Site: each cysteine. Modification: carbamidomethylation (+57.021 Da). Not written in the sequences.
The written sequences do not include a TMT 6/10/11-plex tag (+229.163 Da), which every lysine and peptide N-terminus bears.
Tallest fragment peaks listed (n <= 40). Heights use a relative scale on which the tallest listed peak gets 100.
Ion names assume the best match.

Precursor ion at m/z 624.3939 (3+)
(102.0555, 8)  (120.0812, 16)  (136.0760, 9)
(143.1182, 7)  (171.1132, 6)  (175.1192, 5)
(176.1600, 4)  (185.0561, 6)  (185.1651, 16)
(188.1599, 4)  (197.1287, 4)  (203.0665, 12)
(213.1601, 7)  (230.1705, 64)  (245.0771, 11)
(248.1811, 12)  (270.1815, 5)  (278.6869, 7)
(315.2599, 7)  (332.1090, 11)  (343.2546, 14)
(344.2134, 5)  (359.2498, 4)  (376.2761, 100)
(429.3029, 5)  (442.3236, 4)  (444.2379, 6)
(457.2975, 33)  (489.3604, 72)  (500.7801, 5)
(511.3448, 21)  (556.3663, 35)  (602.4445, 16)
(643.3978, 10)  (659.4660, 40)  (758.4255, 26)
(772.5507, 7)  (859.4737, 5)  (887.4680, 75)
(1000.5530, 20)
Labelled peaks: 376.2761 y1 +K, 489.3604 y2 +I, 602.4445 y3 +I, 659.4660 y4 +G, 772.5507 y5 +I, 344.2134 b2 +GG, 457.2975 b3 +L, 556.3663 b4 +V, 643.3978 b5 +S, 758.4255 b6 +D, 887.4680 b7 +E, 1000.5530 b8 +I, 359.2498 y1-NH3, 429.3029 a3, 859.4737 a7, 143.1182 GL-CO internal, 171.1132 GL internal, 185.0561 SD-H2O internal, 185.1651 LV-CO internal, 203.0665 SD internal, 213.1601 LV internal, 245.0771 DE internal, 270.1815 GLV internal, 332.1090 SDE internal, 102.0555 immonium E, 230.1705 whole tag
Candidates, best first:
1. GGLVSDEIVIGIIK - 0.99
PTMs: only the fixed ones
Calculated monoisotopic mass: 1870.1545 Da
Bonds covered: 12 of 13
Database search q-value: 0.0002
Protein: Adenylate kinase (EMIHUDRAFT_444171, R1CAB2)
Residues: 82-95
Protein's organism: Emiliania huxleyi

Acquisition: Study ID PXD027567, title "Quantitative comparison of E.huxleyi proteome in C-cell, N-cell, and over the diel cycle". The sample is from Emiliania huxleyi. Digest: trypsin. The measurements used Q Exactive HF as the mass spectrometer and HCD for fragmentation.